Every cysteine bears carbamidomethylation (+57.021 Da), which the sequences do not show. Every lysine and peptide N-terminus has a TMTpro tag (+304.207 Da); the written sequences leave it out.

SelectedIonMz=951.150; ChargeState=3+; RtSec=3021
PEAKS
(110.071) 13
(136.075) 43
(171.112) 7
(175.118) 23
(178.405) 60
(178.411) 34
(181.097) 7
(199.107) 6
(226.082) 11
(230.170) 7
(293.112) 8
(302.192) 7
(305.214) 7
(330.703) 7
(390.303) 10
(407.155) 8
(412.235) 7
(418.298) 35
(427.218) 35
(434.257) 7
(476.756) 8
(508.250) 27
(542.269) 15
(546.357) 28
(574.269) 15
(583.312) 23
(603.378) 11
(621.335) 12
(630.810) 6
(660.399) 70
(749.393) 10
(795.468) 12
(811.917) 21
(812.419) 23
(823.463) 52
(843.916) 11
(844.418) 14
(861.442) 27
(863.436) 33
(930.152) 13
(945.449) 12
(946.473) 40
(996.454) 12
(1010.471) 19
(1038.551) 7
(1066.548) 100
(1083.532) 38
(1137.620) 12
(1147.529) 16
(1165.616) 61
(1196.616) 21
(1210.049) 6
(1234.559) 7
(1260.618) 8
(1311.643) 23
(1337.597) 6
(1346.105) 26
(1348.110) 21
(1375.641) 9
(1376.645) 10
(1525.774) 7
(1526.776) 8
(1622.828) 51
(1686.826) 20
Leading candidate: IQGGYENVPTIDIHM(+15.99)NQIGFER (0.99)
Modified residues: oxidation on M15 | Formula: C119[13C]7H196N32[15N]2O39S | Monoisotopic mass: 2850.4295 Da | Intensity explained: 77% | Bonds covered: 16 of 21 | From protein: Procollagen-lysine,2-oxoglutarate 5-dioxygenase 1 (PLOD1, Q02809) | Location: 589-610 | Taxon: Homo sapiens | Residues whose order the peaks leave open: E6-N7, P9-I11, G19-E21
Explained peaks: {"y1": 175.118, "y4": 508.250, "y5": 621.335, "y6": 749.393, "y7": 863.436, "y8": 1010.471, "y9": 1147.529, "y9++": 574.269, "y10": 1260.618, "y10++": 630.810, "y11": 1375.641, "y14": 1686.826, "y14++": 843.916, "b1": 418.298, "b2": 546.357, "b3": 603.378, "b4": 660.399, "b5": 823.463, "b7": 1066.548, "b8": 1165.616, "y8-CH4SO": 946.473, "y9-CH4SO": 1083.532, "y9-CH4SO++": 542.269, "y10-CH4SO": 1196.616, "y11-CH4SO": 1311.643, "y13-CH4SO": 1525.774, "y14-CH4SO": 1622.828, "y14-CH4SO++": 811.917, "a1": 390.303, "a5": 795.468, "a7": 1038.551, "a8": 1137.620, "internal IG": 171.112, "internal PT-H2O": 181.097, "internal PT": 199.107, "internal YE": 293.112, "internal YEN": 407.155, "internal PTID": 427.218, "imm. H": 110.071, "imm. Y": 136.075, "cleaved tag": 305.214, "y14-CH4SO++ isotope": 812.419, "y14++ isotope": 844.418, "y11 isotope": 1376.645, "y13-CH4SO isotope": 1526.776}

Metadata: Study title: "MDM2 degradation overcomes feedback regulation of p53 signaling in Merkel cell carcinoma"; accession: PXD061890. Sampled organism(s): Homo sapiens. Protease for the digest: trypsin. The instrument in this experiment was Orbitrap Fusion Lumos; ions were fragmented by HCD.